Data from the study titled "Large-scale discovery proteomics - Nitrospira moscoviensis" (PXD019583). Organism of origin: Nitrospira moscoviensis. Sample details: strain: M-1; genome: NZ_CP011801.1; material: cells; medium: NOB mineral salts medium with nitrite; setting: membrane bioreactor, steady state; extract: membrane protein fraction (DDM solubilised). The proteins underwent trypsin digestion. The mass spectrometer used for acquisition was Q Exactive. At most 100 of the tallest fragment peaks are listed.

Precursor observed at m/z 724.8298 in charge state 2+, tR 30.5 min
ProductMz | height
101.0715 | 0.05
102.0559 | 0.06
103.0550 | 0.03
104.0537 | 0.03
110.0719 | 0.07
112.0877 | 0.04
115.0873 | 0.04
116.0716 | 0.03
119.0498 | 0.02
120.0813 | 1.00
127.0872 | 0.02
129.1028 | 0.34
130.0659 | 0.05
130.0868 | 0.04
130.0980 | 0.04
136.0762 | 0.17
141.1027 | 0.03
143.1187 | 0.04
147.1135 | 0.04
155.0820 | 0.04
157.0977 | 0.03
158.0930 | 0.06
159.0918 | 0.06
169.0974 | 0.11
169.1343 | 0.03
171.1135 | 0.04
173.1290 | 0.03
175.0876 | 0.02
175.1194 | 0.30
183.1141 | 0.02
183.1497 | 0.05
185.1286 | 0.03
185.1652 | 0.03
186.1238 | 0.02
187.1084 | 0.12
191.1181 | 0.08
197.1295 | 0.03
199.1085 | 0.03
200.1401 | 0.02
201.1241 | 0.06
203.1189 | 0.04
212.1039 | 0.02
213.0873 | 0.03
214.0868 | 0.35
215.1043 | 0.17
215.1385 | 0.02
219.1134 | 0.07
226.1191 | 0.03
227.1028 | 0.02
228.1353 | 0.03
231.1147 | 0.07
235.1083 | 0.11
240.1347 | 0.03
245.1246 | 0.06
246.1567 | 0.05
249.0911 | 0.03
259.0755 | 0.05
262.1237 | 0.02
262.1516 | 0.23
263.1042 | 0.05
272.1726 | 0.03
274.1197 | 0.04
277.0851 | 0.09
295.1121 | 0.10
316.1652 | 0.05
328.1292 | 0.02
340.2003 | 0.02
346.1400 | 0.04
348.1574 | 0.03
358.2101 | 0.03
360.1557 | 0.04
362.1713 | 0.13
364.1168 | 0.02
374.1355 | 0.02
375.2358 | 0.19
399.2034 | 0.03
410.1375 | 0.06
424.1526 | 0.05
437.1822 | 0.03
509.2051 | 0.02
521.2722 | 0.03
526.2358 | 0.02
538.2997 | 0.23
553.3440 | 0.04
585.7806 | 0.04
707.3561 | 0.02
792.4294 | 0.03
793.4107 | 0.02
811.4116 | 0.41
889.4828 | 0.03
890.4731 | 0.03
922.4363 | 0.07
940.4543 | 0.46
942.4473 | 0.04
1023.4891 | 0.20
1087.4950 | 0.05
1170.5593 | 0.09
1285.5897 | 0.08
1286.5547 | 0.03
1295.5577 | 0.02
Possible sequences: {"VDFM[+15.9949]ESWYLSR": "secure"}
Modified residues: oxidation on M4
Formula: C66H93N15O20S
Error: +0.6 ppm
Bonds covered: 8 of 10
Cleavage: one end was not made by the enzyme
Marked peaks:
E immonium	102.0559
M immonium	104.0537
R-NH3 immonium	112.0877
F immonium	120.0813
Y immonium	136.0762
y1-NH3	158.0930
W immonium	159.0918
int(LS-CO)	173.1290
y1	175.1194
int(LS-H2O)	183.1141
a2	187.1084
int(LS)	201.1241
b2	215.1043
int(DF-CO)	235.1083
y2-NH3	245.1246
int(M[+15.9949]E-CO)	249.0911
int(M[+15.9949]E-H2O)	259.0755
y2	262.1516
int(DF)	263.1042
int(SW)	274.1197
int(M[+15.9949]E)	277.0851
int(FM[+15.9949])	295.1121
y3-NH3	358.2101
b3	362.1713
int(M[+15.9949]ES)	364.1168
y3	375.2358
int(DFM[+15.9949])	410.1375
int(FM[+15.9949]E)	424.1526
int(SWY)	437.1822
b4	509.2051
y4-NH3	521.2722
y4	538.2997
y5-NH3	707.3561
y6	811.4116
y7-H2O	922.4363
y7	940.4543
y8-CH4SO	1023.4891
y8	1087.4950
y9-CH4SO	1170.5593
y10-CH4SO	1285.5897